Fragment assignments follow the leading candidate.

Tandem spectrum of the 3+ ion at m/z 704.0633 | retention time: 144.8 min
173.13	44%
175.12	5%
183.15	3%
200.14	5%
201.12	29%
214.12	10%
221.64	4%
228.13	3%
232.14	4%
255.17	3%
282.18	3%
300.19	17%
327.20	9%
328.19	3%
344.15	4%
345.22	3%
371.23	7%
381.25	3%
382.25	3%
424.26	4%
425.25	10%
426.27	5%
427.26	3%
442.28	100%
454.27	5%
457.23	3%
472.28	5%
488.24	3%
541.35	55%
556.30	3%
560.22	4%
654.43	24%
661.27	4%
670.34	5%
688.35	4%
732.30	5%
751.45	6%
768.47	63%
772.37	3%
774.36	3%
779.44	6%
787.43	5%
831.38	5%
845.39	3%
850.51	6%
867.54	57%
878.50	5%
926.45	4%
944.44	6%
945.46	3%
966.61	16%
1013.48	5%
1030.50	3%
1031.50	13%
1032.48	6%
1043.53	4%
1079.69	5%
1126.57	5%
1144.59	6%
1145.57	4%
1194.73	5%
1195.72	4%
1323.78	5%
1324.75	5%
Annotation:
173.13,a2+
175.12,y1+
200.14,internal NL-CO
201.12,b2+
214.12,internal VN
221.64,y4++
228.13,internal NL
232.14,y2+
282.18,b3-H2O+
300.19,b3+
327.20,internal VNL
328.19,y3-NH3+
344.15,internal VED
345.22,y3+
371.23,b4+
424.26,y4-H2O+
425.25,y4-NH3+
427.26,internal DLVV
442.28,y4+
454.27,b5-H2O+
457.23,internal VEDL
472.28,b5+
541.35,y5+
654.43,y6+
670.34,b7-H2O+
688.35,b7+
751.45,y7-NH3+
768.47,y7+
787.43,b8+
850.51,y8-NH3+
867.54,y8+
966.61,y9+
1013.48,b10-H2O+
1031.50,b10+
1079.69,y10+
1126.57,b11-H2O+
1194.73,y11+
1323.78,y12+
ID: SLVATSQ(deam)VEDLVVNLVPLGR (98%)
Mods: deamidation on Q7; Theoretical neutral mass: 2109.1681 Da; Mass error: -0.0 ppm; Bond coverage: 17 of 19; Neutral mass: 2109.168 Da; Order not fixed by the main ion series: S1-L2, S6-Q7

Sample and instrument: Cleaved with trypsin. Acquisition: HCD on Orbitrap Fusion.